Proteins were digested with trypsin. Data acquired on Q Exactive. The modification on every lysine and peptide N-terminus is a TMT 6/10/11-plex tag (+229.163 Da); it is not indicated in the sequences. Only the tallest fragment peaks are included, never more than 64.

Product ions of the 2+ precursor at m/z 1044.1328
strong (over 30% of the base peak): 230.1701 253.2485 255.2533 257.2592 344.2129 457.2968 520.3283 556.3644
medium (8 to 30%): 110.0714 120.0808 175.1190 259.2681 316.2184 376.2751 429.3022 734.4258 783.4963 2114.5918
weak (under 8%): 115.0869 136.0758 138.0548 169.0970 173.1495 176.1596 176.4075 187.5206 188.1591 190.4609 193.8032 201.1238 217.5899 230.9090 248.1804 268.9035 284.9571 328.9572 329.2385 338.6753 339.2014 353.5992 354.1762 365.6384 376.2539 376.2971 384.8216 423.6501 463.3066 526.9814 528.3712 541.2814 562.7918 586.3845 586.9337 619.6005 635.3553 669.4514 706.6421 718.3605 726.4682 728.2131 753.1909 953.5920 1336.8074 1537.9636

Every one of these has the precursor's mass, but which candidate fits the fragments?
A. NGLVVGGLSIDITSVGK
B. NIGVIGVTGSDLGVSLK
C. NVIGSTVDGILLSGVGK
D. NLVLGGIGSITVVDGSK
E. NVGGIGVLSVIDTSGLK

D fits best.

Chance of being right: 0.99
Peak assignments:
y1: 376.2751
y2: 463.3066
y3: 520.3283
y4: 635.3553
y5: 734.4258
b1: 344.2129
b2: 457.2968
b3: 556.3644
b4: 669.4514
b5: 726.4682
b6: 783.4963
b8: 953.5920
b12-NH3: 1336.8074
a1: 316.2184
a2: 429.3022
a3: 528.3712
intact tag: 230.1701